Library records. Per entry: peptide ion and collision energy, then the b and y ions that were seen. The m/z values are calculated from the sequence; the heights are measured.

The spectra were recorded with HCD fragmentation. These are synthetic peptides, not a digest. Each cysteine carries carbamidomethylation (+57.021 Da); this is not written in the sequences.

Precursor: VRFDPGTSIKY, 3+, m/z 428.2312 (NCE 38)
182.081 <10.0> = y1
256.177 <13.0> = b2
259.640 <4.0> = b4²⁺
310.176 <23.0> = y2
403.245 <5.0> = b3
423.260 <2.0> = y3
510.292 <4.0> = y4
518.272 <100.0> = b4
611.340 <1.0> = y5
615.325 <1.0> = b5
672.346 <9.0> = b6

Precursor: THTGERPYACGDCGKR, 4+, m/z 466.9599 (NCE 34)
175.119 <30.0> = y1
180.621 <4.0> = y3²⁺
239.114 <100.0> = b2
260.637 <52.0> = y4²⁺
303.214 <6.0> = y2
318.150 <6.0> = y5²⁺
340.162 <9.0> = b3
341.667 <4.0> = b6²⁺
346.661 <10.0> = y6²⁺
360.235 <45.0> = y3
395.171 <2.0> = y10³⁺
426.676 <14.0> = y7²⁺
447.205 <5.0> = y11³⁺
462.195 <6.0> = y8²⁺
471.725 <11.0> = b8²⁺
490.219 <2.0> = y12³⁺
507.244 <13.0> = b9²⁺
509.226 <16.0> = y13³⁺
520.266 <56.0> = y4
542.909 <35.0> = y14³⁺
543.726 <3.0> = y9²⁺
587.259 <3.0> = b10²⁺
588.595 <2.0> = y15³⁺
592.253 <9.0> = y10²⁺
615.770 <4.0> = b11²⁺
635.293 <21.0> = y5
670.303 <9.0> = y11²⁺
673.283 <5.0> = b12²⁺
682.327 <1.0> = b6
692.314 <47.0> = y6
734.825 <11.0> = y12²⁺
763.335 <38.0> = y13²⁺
813.859 <4.0> = y14²⁺
852.345 <21.0> = y7
923.382 <10.0> = y8
1086.446 <2.0> = y9
1183.498 <1.0> = y10

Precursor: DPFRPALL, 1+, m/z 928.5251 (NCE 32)
213.087 <1.0> = b2
413.276 <4.0> = y4
516.257 <3.0> = b4
797.430 <1.0> = b7
813.498 <100.0> = y7

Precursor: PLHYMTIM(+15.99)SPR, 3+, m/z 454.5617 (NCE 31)
175.119 <12.0> = y1
180.106 <3.0> = y3²⁺
211.144 <4.0> = b2
253.623 <3.0> = y4²⁺
256.137 <5.0> = b4²⁺
272.172 <15.0> = y2
310.165 <6.0> = y5²⁺
321.657 <6.0> = b5²⁺
348.203 <33.0> = b3
359.204 <49.0> = y3
372.181 <9.0> = b6²⁺
506.239 <100.0> = y4
511.266 <31.0> = b4
576.270 <2.0> = y9²⁺
619.323 <21.0> = y5
642.307 <18.0> = b5
720.371 <20.0> = y6
743.354 <31.0> = b6
851.411 <3.0> = y7
856.439 <3.0> = b7
1014.475 <2.0> = y8

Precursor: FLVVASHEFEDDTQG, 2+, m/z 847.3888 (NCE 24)
204.098 <76.0> = y2
261.160 <100.0> = b2
305.146 <28.0> = y3
360.228 <58.0> = b3
420.173 <7.0> = y4
459.297 <13.0> = b4
530.334 <8.0> = b5
535.199 <7.0> = y5
580.293 <6.0> = b10²⁺
617.366 <3.0> = b6
637.806 <9.0> = b11²⁺
664.242 <5.0> = y6
695.320 <28.0> = b12²⁺
717.313 <1.0> = y13²⁺
745.844 <71.0> = b13²⁺
754.425 <7.0> = b7
809.873 <10.0> = b14²⁺
811.310 <2.0> = y7
883.467 <22.0> = b8
1030.536 <40.0> = b9
1077.412 <3.0> = y9
1159.578 <51.0> = b10
1164.444 <8.0> = y10
1235.481 <13.0> = y11
1274.605 <32.0> = b11
1334.550 <12.0> = y12
1389.632 <53.0> = b12
1433.618 <9.0> = y13
1490.680 <46.0> = b13